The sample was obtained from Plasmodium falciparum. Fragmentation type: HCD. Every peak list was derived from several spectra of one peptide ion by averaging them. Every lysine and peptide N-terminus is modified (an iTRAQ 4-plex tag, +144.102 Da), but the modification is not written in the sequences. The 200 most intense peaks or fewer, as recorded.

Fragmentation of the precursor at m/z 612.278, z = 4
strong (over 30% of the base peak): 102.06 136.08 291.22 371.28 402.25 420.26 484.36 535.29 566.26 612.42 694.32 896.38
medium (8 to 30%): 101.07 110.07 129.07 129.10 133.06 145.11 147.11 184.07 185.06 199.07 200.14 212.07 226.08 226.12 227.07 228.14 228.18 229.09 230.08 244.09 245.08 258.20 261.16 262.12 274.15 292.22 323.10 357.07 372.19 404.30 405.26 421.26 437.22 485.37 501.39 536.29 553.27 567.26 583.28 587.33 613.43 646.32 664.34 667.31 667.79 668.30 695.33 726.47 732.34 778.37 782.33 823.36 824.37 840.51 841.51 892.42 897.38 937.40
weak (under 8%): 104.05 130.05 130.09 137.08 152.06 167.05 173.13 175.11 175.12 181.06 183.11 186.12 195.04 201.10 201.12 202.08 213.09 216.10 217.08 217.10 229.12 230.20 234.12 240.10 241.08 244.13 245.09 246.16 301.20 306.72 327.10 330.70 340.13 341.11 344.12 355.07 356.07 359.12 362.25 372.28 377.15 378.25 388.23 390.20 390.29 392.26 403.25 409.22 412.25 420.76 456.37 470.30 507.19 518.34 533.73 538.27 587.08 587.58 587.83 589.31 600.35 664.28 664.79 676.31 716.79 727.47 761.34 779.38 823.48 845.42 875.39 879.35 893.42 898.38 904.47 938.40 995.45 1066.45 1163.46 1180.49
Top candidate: EYEQENENFNINNEDEK
Estimated confidence: very strong, 99%
Calculated monoisotopic mass: 2445.0812 Da
Intensity explained: 37%
Bond coverage: 13 of 16
Residues the ladder does not order: F9-I11, N13-E14
What each peak is:
  101.07 Q immonium
  102.06 E immonium
  136.08 Y immonium
  137.08 Y immonium isotope
  145.11 tag ion
  246.16 a1+
  274.15 b1+
  291.22 y1+
  292.22 y1+ isotope
  341.11 internal-NED-H2O
  359.12 internal-NED
  402.25 y2-H2O+
  403.25 y2-H2O+ isotope
  409.22 a2+
  420.26 y2+
  421.26 y2+ isotope
  437.22 b2+
  535.29 y3+
  536.29 y3+ isotope
  538.27 a3+
  566.26 b3+
  567.26 b3+ isotope
  646.32 y4-H2O+
  676.31 b4-H2O+
  694.32 b4+
  695.33 b4+ isotope
  761.34 y5-NH3+
  778.37 y5+
  779.38 y5+ isotope
  823.36 b5+
  824.37 b5+ isotope
  875.39 y6-NH3+
  892.42 y6+
  893.42 y6+ isotope
  937.40 b6+
  938.40 b6+ isotope
  1066.45 b7+
  1163.46 b8-NH3+
  1180.49 b8+